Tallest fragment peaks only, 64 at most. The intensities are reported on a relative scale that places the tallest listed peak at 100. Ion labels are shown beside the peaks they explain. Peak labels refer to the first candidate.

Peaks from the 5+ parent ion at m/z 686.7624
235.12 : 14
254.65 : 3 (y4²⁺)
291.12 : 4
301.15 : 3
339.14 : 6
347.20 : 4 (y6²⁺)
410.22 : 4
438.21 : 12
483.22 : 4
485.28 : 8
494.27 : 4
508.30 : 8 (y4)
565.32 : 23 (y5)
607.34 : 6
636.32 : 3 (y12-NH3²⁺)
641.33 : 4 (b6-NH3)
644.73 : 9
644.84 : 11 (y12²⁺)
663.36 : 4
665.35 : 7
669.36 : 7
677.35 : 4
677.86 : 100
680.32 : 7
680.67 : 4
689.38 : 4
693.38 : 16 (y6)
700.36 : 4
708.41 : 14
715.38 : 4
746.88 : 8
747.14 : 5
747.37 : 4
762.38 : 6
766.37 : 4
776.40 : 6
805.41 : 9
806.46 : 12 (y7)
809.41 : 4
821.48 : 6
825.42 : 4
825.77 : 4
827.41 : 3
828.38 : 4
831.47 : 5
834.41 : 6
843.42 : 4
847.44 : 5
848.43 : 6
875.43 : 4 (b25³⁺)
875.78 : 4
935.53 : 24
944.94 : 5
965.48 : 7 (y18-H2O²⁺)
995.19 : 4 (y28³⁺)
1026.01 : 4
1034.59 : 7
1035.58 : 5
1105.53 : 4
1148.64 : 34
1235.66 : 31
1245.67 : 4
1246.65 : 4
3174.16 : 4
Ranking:
1) VLPHPNRIQAGEIGEMKDGVPEGAQLQGPVHR - 0.60
2) anything else - 0.40

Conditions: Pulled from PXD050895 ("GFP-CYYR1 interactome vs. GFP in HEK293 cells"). Source species: Homo sapiens. Sample details: strain: HEK293; material: cell lysate; extract: GFP-Trap affinity pull-down. The peptides come from proteins digested with trypsin. The fragmentation method was HCD, and the measurements were made on Q Exactive HF-X.